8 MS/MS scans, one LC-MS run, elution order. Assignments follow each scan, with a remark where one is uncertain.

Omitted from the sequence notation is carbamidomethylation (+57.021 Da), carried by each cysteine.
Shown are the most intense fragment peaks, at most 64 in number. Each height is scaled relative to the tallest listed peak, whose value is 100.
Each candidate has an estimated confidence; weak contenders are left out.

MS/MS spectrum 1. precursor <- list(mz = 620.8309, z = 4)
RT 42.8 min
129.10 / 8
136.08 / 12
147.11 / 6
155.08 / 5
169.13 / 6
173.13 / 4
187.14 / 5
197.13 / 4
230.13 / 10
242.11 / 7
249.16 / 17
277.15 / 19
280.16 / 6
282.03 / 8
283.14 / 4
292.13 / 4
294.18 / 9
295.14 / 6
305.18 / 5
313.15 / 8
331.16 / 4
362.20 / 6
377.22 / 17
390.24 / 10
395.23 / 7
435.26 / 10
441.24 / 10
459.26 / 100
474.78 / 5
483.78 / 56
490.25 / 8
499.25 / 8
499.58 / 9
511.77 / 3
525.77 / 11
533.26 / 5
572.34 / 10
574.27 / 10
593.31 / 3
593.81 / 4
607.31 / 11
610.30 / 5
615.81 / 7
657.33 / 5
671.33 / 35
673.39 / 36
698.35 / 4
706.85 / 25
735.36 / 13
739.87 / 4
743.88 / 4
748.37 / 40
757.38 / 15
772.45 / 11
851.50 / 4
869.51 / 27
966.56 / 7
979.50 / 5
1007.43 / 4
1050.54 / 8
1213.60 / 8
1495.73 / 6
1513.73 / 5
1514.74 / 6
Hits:
1. LYLVHTDHAYQATPPVTIPGSAK via the M+1 peak (90%)
Modified residues: none; Chemical formula: C114H175N29O33; Explained intensity: 81%; Protein match: Zinc finger protein 704 (ZNF704, Q6ZNC4); Observed mass: 2479.294 Da (M+1 peak); Residues whose order the peaks leave open: L1-Y2, V4-H8, S21-A22
Fragment assignments: 129.10 -> y1-H2O, 136.08 -> Imm-Y, 147.11 -> y1, 155.08 -> internal PG, 169.13 -> internal PV-CO, 197.13 -> internal PV, 230.13 -> y5(2+), 242.11 -> internal PGS, 249.16 -> a2, 277.15 -> b2, 292.13 -> internal YQ, 294.18 -> internal PPV, 305.18 -> y3, 313.15 -> internal PGSA, 362.20 -> y4, 390.24 -> b3, 395.23 -> internal TPPV, 435.26 -> y9(2+), 441.24 -> y5-H2O, 459.26 -> y5, 474.78 -> y10-H2O(2+), 483.78 -> y10(2+), 490.25 -> b8(2+), 525.77 -> b9(2+), 572.34 -> y6, 607.31 -> b10(2+), 671.33 -> b11(2+), 673.39 -> y7, 706.85 -> b12(2+), 748.37 -> b13-H2O(2+), 757.38 -> b13(2+), 772.45 -> y8, 851.50 -> y9-H2O, 869.51 -> y9, 966.56 -> y10, 979.50 -> b8, 1050.54 -> b9, 1213.60 -> b10, 1495.73 -> b13-H2O, 1513.73 -> b13, 1514.74 -> b13 13C

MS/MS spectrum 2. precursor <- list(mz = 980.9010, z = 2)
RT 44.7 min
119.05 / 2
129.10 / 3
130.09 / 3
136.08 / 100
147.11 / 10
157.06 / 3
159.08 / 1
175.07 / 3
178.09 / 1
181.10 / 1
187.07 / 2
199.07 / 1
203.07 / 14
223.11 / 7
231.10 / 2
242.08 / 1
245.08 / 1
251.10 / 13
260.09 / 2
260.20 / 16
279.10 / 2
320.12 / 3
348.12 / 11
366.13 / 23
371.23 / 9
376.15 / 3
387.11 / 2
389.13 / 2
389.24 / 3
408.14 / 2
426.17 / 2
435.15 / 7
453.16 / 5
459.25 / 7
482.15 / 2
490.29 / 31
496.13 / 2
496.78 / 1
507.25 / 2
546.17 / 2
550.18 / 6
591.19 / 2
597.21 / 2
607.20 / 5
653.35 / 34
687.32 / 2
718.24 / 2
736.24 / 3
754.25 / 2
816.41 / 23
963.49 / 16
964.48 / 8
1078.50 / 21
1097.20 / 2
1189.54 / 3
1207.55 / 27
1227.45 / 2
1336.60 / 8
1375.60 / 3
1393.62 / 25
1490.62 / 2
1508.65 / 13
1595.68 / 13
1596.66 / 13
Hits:
1. SDYSDGEEDFYYTEIK (99%)
Modified residues: none; Chemical formula: C87H117N17O35; Explained intensity: 87%; Protein match: Zinc finger protein 704 (ZNF704, Q6ZNC4); Observed mass: 1959.787 Da; Residues whose order the peaks leave open: S1-D2
Fragment assignments: 129.10 -> y1-H2O, 130.09 -> y1-NH3, 136.08 -> Imm-Y, 147.11 -> y1, 159.08 -> internal GE-CO, 175.07 -> a2, 187.07 -> internal GE, 203.07 -> b2, 223.11 -> internal YS-CO, 231.10 -> internal TE, 242.08 -> internal SDG-H2O, 245.08 -> internal ED, 251.10 -> internal YS, 260.09 -> internal SDG, 260.20 -> y2, 279.10 -> internal DY, 348.12 -> b3-H2O, 366.13 -> b3, 371.23 -> y3-H2O, 389.24 -> y3, 426.17 -> internal DFY, 435.15 -> b4-H2O, 453.16 -> b4, 490.29 -> y4, 550.18 -> b5-H2O, 607.20 -> b6-H2O, 653.35 -> y5, 736.24 -> b7-H2O, 754.25 -> b7, 816.41 -> y6, 963.49 -> y7, 1078.50 -> y8, 1189.54 -> y9-H2O, 1207.55 -> y9, 1336.60 -> y10, 1375.60 -> y11-H2O, 1393.62 -> y11, 1490.62 -> y12-H2O, 1508.65 -> y12, 1595.68 -> y13

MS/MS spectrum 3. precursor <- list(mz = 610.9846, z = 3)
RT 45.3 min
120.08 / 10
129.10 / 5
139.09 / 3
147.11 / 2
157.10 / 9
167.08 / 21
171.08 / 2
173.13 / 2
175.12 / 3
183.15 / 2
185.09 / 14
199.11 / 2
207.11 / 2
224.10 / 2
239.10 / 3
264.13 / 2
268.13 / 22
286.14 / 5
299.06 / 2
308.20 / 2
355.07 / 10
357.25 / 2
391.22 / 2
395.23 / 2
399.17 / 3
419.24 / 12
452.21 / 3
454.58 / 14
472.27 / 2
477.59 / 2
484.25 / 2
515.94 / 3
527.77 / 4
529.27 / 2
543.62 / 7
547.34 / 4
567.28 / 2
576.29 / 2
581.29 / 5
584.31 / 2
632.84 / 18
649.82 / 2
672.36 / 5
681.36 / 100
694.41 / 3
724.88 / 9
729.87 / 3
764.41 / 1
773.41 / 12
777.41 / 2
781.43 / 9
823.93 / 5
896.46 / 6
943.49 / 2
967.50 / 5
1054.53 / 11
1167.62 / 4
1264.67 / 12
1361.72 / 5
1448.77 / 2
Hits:
1. PSTPSPPLSADSFKPFR (99%)
Modified residues: none; Chemical formula: C84H127N21O25; Explained intensity: 80%; Protein match: Zinc finger protein 704 (ZNF704, Q6ZNC4); Observed mass: 1829.932 Da; Residues whose order the peaks leave open: P1-S2, P15-F16
Fragment assignments: 120.08 -> Imm-F, 157.10 -> a2, 167.08 -> b2-H2O, 175.12 -> y1, 185.09 -> b2, 199.11 -> internal TP, 268.13 -> b3-H2O, 286.14 -> b3, 308.20 -> internal PPL, 391.22 -> y6(2+), 395.23 -> internal SPPL, 419.24 -> y3, 452.21 -> b5-H2O, 484.25 -> y8(2+), 515.94 -> y14(3+), 527.77 -> y9(2+), 547.34 -> y4, 567.28 -> b6, 581.29 -> internal PPLSAD, 584.31 -> y10(2+), 632.84 -> y11(2+), 672.36 -> y12-H2O(2+), 681.36 -> y12(2+), 694.41 -> y5, 724.88 -> y13(2+), 764.41 -> y6-NH3, 773.41 -> y14(2+), 777.41 -> b8, 781.43 -> y6, 823.93 -> y15(2+), 896.46 -> y7, 967.50 -> y8, 1054.53 -> y9, 1167.62 -> y10, 1264.67 -> y11, 1361.72 -> y12

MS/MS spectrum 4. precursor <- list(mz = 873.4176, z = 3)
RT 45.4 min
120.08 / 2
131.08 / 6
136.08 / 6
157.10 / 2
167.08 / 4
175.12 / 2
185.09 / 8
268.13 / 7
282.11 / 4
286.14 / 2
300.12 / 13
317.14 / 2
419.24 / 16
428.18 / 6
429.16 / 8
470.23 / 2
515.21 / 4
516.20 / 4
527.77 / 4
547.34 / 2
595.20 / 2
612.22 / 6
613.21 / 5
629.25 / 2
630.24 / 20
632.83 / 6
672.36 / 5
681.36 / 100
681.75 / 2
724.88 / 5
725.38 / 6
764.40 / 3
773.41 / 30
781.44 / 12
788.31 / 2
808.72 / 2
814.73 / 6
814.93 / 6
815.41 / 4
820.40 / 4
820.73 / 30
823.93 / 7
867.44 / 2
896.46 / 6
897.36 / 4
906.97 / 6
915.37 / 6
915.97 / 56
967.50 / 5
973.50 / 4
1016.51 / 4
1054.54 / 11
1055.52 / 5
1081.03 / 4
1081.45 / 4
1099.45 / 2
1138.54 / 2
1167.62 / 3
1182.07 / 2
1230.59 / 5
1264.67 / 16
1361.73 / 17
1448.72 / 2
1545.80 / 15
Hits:
1. SAPSDQ(+0.98)SNPSTPSPPLSADSFKPFR (70%)
2. SAPSDQSN(+0.98)PSTPSPPLSADSFKPFR (25%)
Protein match: Zinc finger protein 704 (ZNF704, Q6ZNC4); Observed mass: 2617.231 Da
Fragment assignments under the best match: 120.08 -> Imm-F, 131.08 -> a2, 157.10 -> internal PS-CO, 167.08 -> internal PS-H2O, 175.12 -> y1, 185.09 -> internal PS, 268.13 -> internal PST-H2O, 282.11 -> internal PSD-H2O, 286.14 -> internal PST, 300.12 -> internal PSD, 419.24 -> y3, 428.18 -> internal Q(+0.98)SNP, 429.16 -> internal PSDQ(+0.98), 470.23 -> internal PSTPS, 516.20 -> internal PSDQ(+0.98)S, 527.77 -> y9(2+), 547.34 -> y4, 630.24 -> internal PSDQ(+0.98)SN, 632.83 -> y11(2+), 672.36 -> y12-H2O(2+), 681.36 -> y12(2+), 724.88 -> y13(2+), 725.38 -> y13(2+) 13C, 764.40 -> y6-NH3, 773.41 -> y14(2+), 781.44 -> y6, 788.31 -> b8, 814.93 -> y15-H2O(2+), 815.41 -> y15-NH3(2+), 820.73 -> y23(3+), 823.93 -> y15(2+), 867.44 -> y16(2+), 896.46 -> y7, 906.97 -> y17-H2O(2+), 915.97 -> y17(2+), 967.50 -> y8, 1016.51 -> y19(2+), 1054.54 -> y9, 1081.03 -> y20(2+), 1138.54 -> y21(2+), 1167.62 -> y10, 1182.07 -> y22(2+), 1230.59 -> y23(2+), 1264.67 -> y11, 1361.73 -> y12, 1545.80 -> y14

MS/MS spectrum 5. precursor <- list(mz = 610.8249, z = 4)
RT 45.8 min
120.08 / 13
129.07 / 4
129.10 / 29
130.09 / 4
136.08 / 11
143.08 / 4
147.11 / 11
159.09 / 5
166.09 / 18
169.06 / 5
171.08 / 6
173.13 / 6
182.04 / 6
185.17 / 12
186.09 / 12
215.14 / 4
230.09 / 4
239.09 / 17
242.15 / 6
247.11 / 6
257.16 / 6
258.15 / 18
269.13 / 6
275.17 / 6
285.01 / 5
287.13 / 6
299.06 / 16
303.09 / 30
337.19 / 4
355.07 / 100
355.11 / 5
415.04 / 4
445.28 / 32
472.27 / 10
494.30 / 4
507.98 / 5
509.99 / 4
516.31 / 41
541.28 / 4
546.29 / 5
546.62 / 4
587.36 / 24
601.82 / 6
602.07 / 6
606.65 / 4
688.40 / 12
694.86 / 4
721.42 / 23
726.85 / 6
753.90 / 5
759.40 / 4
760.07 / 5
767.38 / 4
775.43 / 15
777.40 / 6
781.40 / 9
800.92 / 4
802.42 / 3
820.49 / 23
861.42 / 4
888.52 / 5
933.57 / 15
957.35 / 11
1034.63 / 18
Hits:
1. MFKCLWKNCGKVLSTAAGIQK (90%)
Modified residues: only the fixed ones; Chemical formula: C108H178N30O28S3; Explained intensity: 32%; Protein match: Zinc finger protein 704 (ZNF704, Q6ZNC4); Observed mass: 2439.270 Da; Residues whose order the peaks leave open: M1-K11, G18-I19
Fragment assignments: 120.08 -> Imm-F, 129.10 -> y1-H2O, 130.09 -> y1-NH3, 147.11 -> y1, 159.09 -> Imm-W, 242.15 -> internal AGI, 257.16 -> y2-H2O, 258.15 -> y2-NH3, 275.17 -> y2, 445.28 -> y4, 494.30 -> y10(2+), 516.31 -> y5, 587.36 -> y6, 688.40 -> y7, 775.43 -> y8, 888.52 -> y9

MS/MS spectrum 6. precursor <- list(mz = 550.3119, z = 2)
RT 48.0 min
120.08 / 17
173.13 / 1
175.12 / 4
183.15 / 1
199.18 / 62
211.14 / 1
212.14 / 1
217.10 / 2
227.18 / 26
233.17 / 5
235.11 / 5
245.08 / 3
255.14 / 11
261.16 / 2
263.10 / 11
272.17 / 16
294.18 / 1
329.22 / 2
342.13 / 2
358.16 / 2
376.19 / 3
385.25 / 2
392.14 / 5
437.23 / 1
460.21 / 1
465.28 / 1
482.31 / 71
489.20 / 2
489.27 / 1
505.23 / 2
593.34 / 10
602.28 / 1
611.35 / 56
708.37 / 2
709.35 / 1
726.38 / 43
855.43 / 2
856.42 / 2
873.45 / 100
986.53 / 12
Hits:
1. LLFDEPIPR (99%)
Modified residues: none; Chemical formula: C52H82N12O14; Explained intensity: 98%; Protein match: Zinc finger protein 704 (ZNF704, Q6ZNC4); Observed mass: 1098.609 Da; Residues whose order the peaks leave open: none
Fragment assignments: 120.08 -> Imm-F, 175.12 -> y1, 183.15 -> internal PI-CO, 199.18 -> a2, 211.14 -> internal PI, 227.18 -> b2, 233.17 -> internal LF-CO, 235.11 -> internal FD-CO, 245.08 -> internal DE, 255.14 -> y2-NH3, 261.16 -> internal LF, 263.10 -> internal FD, 272.17 -> y2, 342.13 -> internal DEP, 376.19 -> internal LFD, 385.25 -> y3, 392.14 -> internal FDE, 437.23 -> y7(2+), 465.28 -> y4-NH3, 482.31 -> y4, 489.20 -> internal FDEP, 489.27 -> b4, 505.23 -> internal LFDE, 593.34 -> y5-H2O, 611.35 -> y5, 708.37 -> y6-H2O, 709.35 -> y6-NH3, 726.38 -> y6, 855.43 -> y7-H2O, 856.42 -> y7-NH3, 873.45 -> y7, 986.53 -> y8

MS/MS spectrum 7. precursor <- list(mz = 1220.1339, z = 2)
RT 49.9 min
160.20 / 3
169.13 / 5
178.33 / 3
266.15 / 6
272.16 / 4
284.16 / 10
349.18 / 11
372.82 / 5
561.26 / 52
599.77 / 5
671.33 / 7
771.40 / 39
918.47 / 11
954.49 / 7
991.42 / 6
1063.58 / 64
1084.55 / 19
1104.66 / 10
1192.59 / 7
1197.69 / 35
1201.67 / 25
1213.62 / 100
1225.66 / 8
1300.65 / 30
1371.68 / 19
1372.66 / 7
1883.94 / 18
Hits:
1. SLAPVSPSQSLASPPTFPIPDSSR via the M+1 peak (90%)
Modified residues: none; Chemical formula: C108H172N28O36; Explained intensity: 61%; Protein match: Zinc finger protein 704 (ZNF704, Q6ZNC4); Observed mass: 2438.253 Da (M+1 peak); Residues whose order the peaks leave open: S1-A3, P4-S6, P7-S10, P14-T16, P18-I19, P20-D21, S22-R24
Fragment assignments: 266.15 -> internal PVS-H2O, 272.16 -> b3, 284.16 -> internal PVS, 349.18 -> y3, 561.26 -> y5, 771.40 -> y7, 918.47 -> y8, 954.49 -> b10, 1213.62 -> y11, 1225.66 -> b13, 1300.65 -> y12, 1371.68 -> y13, 1883.94 -> y18

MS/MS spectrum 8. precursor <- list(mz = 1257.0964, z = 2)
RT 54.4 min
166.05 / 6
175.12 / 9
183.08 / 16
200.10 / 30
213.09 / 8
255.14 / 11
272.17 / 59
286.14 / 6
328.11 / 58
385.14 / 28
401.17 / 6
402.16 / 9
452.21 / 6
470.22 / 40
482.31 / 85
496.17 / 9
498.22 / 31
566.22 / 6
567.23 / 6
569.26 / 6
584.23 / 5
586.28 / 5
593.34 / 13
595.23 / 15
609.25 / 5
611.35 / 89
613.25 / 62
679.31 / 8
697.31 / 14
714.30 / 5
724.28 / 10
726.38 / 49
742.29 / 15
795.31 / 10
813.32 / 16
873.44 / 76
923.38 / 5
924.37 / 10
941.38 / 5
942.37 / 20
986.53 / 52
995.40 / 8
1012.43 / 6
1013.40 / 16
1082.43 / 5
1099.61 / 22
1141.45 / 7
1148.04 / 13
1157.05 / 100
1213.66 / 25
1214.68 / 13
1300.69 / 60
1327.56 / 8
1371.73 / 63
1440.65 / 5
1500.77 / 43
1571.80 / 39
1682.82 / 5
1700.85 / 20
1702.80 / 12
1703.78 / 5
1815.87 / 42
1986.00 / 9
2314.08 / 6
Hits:
1. AQPDDGIDEAEASNLLFDEPIPR via the M+1 peak (90%)
Modified residues: none; Chemical formula: C108H166N28O41; Explained intensity: 82%; Protein match: Zinc finger protein 704 (ZNF704, Q6ZNC4); Observed mass: 2512.178 Da (M+1 peak); Residues whose order the peaks leave open: A1-Q2, P3-G6, P20-I21
Fragment assignments: 175.12 -> y1, 183.08 -> b2-NH3, 200.10 -> b2, 213.09 -> internal PD, 255.14 -> y2-NH3, 272.17 -> y2, 286.14 -> internal DGI, 328.11 -> internal PDD, 385.14 -> internal PDDG, 401.17 -> internal DDGI, 402.16 -> internal EASN, 482.31 -> y4, 498.22 -> internal PDDGI, 566.22 -> b6-H2O, 584.23 -> b6, 593.34 -> y5-H2O, 611.35 -> y5, 613.25 -> internal PDDGID, 679.31 -> b7-H2O, 697.31 -> b7, 726.38 -> y6, 795.31 -> b8-NH3, 873.44 -> y7, 923.38 -> b9-H2O, 941.38 -> b9, 986.53 -> y8, 995.40 -> b10-NH3, 1012.43 -> b10, 1099.61 -> y9, 1141.45 -> b11, 1148.04 -> y21-H2O(2+), 1157.05 -> y21(2+), 1213.66 -> y10, 1300.69 -> y11, 1371.73 -> y12, 1500.77 -> y13, 1571.80 -> y14, 1700.85 -> y15, 1815.87 -> y16

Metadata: The sample originates from Homo sapiens. The experiment used HCD for fragmentation.